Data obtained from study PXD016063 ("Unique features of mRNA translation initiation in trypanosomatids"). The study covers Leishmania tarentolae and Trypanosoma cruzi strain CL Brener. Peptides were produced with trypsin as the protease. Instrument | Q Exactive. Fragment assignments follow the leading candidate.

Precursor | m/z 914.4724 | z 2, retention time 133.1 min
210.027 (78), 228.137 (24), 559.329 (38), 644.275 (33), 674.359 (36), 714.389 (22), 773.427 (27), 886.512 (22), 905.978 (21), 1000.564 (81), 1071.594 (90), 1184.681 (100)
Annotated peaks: 559.329 = y4; 674.359 = y5; 773.427 = y6; 886.512 = y7; 1000.564 = y8; 1071.594 = y9; 1184.681 = y10; 714.389 = y12²⁺; 644.275 = b5; 228.137 = LN internal
Best candidate: [Acetyl]-MLNNELANLVDQQKR (0.99)
Mods: acetylation on the N-terminus | Monoisotopic mass: 1826.9309 Da | Explained intensity: 83% | Bonds covered: 8 of 14 | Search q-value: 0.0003 | Protein: Protein translation factor SUI1 homolog, putative (Tc00.1047053508515.20, Q4DM75) | Position in protein: 1-15 | Observed mass: 1826.930 Da | Order not fixed by the main ion series: M1-N3, N4-E5, Q12-R15